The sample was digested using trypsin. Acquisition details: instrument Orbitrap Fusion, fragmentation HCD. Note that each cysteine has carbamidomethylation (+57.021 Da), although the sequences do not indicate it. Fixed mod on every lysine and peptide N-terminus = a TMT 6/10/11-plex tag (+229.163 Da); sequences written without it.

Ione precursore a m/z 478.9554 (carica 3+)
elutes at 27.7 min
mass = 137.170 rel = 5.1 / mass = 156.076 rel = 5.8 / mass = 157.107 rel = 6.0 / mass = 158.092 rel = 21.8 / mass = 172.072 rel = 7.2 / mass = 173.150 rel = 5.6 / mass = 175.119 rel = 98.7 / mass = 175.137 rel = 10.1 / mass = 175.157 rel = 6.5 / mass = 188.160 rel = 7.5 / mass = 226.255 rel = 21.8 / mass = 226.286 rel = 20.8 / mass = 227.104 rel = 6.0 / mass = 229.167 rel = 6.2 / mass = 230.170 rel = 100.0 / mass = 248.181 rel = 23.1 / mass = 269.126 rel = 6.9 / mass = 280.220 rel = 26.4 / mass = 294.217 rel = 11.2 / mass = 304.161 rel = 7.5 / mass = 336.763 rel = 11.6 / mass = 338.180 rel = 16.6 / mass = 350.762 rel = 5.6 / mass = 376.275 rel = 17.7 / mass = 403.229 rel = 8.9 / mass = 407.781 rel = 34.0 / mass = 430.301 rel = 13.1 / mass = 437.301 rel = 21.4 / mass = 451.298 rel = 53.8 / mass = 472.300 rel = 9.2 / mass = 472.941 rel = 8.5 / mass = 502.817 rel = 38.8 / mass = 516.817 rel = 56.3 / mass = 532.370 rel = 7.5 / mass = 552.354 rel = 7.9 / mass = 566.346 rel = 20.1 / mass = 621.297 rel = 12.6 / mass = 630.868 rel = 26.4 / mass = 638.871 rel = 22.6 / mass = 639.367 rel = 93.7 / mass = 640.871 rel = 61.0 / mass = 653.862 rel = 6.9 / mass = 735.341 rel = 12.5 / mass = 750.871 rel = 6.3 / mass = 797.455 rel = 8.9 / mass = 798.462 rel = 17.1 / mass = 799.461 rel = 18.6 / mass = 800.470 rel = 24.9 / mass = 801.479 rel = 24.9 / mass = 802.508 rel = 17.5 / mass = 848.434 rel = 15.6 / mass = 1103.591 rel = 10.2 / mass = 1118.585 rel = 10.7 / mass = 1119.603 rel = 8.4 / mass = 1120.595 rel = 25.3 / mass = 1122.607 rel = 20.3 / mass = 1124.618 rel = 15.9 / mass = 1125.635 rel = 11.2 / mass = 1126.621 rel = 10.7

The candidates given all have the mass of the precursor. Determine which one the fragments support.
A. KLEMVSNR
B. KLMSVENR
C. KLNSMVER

C: KLNSMVER.

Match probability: 99%
Peak annotations: 157.107 y(1)-18, 158.092 y(1)-17, 175.119 y(1), 230.170 tag ion, 294.217 b(1)^2, 304.161 y(2), 350.762 b(2)^2, 403.229 y(3), 407.781 b(3)^2, 451.298 b(4)^2, 516.817 b(5)^2, 566.346 b(6)^2, 621.297 y(5), 630.868 b(7)^2, 735.341 y(6), 848.434 y(7)